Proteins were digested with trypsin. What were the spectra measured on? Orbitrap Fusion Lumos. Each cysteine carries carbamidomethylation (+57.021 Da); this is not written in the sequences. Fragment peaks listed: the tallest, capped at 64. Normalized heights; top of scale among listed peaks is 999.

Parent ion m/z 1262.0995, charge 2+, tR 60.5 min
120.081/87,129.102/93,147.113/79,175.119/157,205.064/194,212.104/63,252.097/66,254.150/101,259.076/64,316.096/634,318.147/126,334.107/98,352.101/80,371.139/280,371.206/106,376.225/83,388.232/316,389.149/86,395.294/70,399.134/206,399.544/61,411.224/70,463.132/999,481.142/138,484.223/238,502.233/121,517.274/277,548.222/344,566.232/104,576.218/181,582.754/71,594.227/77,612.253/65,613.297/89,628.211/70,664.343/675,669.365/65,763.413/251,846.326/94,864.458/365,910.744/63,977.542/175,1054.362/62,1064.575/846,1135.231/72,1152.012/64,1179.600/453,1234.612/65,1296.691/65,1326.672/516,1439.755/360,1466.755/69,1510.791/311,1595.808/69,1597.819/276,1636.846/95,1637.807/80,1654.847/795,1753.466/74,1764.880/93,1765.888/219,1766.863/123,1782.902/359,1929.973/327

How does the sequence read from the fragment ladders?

In neutral form, the 2+ precursor at m/z 1262.0995 has a mass of 2522.184 Da.

Take water plus a proton (19.018) as the start and read the y series from the C-terminus:
y1 175.119: +156.101 = R
y3 388.232: +213.113 = a mass that would fit G + R, or N + V
y4 517.274: +129.042 = E
y5 664.343: +147.069 = F
y6 763.413: +99.070 = V
y7 864.458: +101.045 = T
y8 977.542: +113.084 = L/I
y9 1064.575: +87.033 = S
y10 1179.600: +115.025 = D
y11 1326.672: +147.072 = F
y12 1439.755: +113.083 = L/I
y13 1510.791: +71.036 = A
y14 1597.819: +87.028 = S
y15 1654.847: +57.028 = G
y16 1782.902: +128.055 = Q
y17 1929.973: +147.071 = F
Intact peptide (MH+) less the final y ion: 593.22 = a gap, left open

b series, N-terminal end first, starting from the mass of a proton (1.007):
b 334.107: +333.100 = a mass that would fit M(+15.99) + W
b 481.142: +147.035 = M(+15.99)
b 594.227: +113.085 = L/I

Sequence with mass gaps: [333.100]M[+15.9949]LFQGSALFDSLTVFE[213.113]R. Any L could be I.

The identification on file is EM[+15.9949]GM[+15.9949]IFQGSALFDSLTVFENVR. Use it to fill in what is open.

333.100: EM[+15.9949]G, 333.099 by calculation
213.113: NV, 213.111 by calculation
Peptide mass: 2522.182 Da (calculated).

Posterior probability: 0.99
Annotated peaks: 175.119 [y1 +R], 388.232 [y3 +NV], 517.274 [y4 +E], 664.343 [y5 +F], 763.413 [y6 +V], 864.458 [y7 +T], 977.542 [y8 +L], 1064.575 [y9 +S], 1179.600 [y10 +D], 1326.672 [y11 +F], 1439.755 [y12 +L], 1510.791 [y13 +A], 1597.819 [y14 +S], 1654.847 [y15 +G], 1782.902 [y16 +Q], 1929.973 [y17 +F], 334.107 [b3 +EM[+15.9949]G], 481.142 [b4 +M[+15.9949]], 594.227 [b5 +I], 371.206 [y3-NH3], 1636.846 [y15-H2O], 1637.807 [y15-NH3], 1764.880 [y16-H2O], 1765.888 [y16-NH3], 259.076 [b2-H2O], 316.096 [b3-H2O], 463.132 [b4-H2O], 576.218 [b5-H2O], 566.232 [a5], 205.064 [internal-M[+15.9949]G], 318.147 [internal-GM[+15.9949]I], 352.101 [internal-M[+15.9949]GM[+15.9949]], 120.081 [Imm-F]